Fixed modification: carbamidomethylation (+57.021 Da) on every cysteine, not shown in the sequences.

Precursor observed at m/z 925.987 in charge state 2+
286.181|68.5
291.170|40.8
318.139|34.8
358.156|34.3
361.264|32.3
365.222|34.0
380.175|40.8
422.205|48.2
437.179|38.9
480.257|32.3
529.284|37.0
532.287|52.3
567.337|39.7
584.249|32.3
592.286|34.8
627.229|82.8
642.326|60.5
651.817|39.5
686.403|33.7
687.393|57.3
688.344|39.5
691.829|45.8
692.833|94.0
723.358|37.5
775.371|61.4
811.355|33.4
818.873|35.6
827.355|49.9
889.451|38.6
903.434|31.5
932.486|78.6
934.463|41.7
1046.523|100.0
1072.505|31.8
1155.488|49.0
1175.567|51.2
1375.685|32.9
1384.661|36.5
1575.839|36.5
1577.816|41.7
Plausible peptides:
1. KFLSSLEDSSAHAAFLK | highly likely
PTMs: none | Molecular formula: C84H131N21O26 | Backbone bonds with an ion: 5 of 16 | Protein: Protein SRL3 (SRL3, P36167) | Neutral mass: 1849.959 Da | Stretches of unproven order: K1-S4, S5-L6, D8-A11, A13-K17
Annotated peaks: y10 = 1046.523; y11 = 1175.567; b12^2 = 651.817; y13^2 = 688.344; y6 = 686.403; y13 = 1375.685

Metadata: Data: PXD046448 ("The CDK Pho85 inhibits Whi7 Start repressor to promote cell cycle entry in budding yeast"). Source organism: Saccharomyces cerevisiae. The digest was prepared with trypsin.